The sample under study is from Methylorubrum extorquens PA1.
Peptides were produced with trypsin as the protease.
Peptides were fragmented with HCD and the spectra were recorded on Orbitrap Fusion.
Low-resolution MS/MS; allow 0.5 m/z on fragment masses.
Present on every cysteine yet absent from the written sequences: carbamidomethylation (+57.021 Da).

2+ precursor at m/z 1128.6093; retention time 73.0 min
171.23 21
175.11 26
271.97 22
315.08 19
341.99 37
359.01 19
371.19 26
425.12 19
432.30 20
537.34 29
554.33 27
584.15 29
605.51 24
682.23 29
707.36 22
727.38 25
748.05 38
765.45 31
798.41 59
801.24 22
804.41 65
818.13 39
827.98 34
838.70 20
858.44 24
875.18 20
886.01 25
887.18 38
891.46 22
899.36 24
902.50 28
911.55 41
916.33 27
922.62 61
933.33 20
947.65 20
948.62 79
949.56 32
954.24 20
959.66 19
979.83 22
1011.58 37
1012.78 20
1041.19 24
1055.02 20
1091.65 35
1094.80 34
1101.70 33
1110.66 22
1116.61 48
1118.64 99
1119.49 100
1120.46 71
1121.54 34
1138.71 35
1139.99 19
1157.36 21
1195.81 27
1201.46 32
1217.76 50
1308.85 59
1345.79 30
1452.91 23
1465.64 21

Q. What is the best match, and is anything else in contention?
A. ALIDAGADAIKVGIGPGSICTTR
Match confidence: 0.99

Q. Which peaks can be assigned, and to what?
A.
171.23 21 unassigned
175.11 26 y1
271.97 22 unassigned
315.08 19 unassigned
341.99 37 unassigned
359.01 19 unassigned
371.19 26 unassigned
425.12 19 unassigned
432.30 20 unassigned
537.34 29 y4
554.33 27 unassigned
584.15 29 unassigned
605.51 24 unassigned
682.23 29 unassigned
707.36 22 unassigned
727.38 25 b8
748.05 38 unassigned
765.45 31 y15(2+)
798.41 59 b9
801.24 22 unassigned
804.41 65 unassigned
818.13 39 unassigned
827.98 34 unassigned
838.70 20 unassigned
858.44 24 y17(2+)
875.18 20 unassigned
886.01 25 unassigned
887.18 38 y18(2+)
891.46 22 y8
899.36 24 unassigned
902.50 28 unassigned
911.55 41 b10
916.33 27 unassigned
922.62 61 y19(2+)
933.33 20 unassigned
947.65 20 unassigned
948.62 79 y9
949.56 32 y9 isotope
954.24 20 unassigned
959.66 19 unassigned
979.83 22 unassigned
1011.58 37 unassigned
1012.78 20 unassigned
1041.19 24 unassigned
1055.02 20 unassigned
1091.65 35 unassigned
1094.80 34 unassigned
1101.70 33 unassigned
1110.66 22 unassigned
1116.61 48 unassigned
1118.64 99 y11
1119.49 100 precursor-H2O(2+)
1120.46 71 unassigned
1121.54 34 unassigned
1138.71 35 b12
1139.99 19 unassigned
1157.36 21 unassigned
1195.81 27 b13
1201.46 32 unassigned
1217.76 50 y12
1308.85 59 b14
1345.79 30 y13
1452.91 23 unassigned
1465.64 21 unassigned

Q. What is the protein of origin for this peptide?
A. Inosine-5'-monophosphate dehydrogenase (guaB, A0A1S1P243), residues 294 to 316.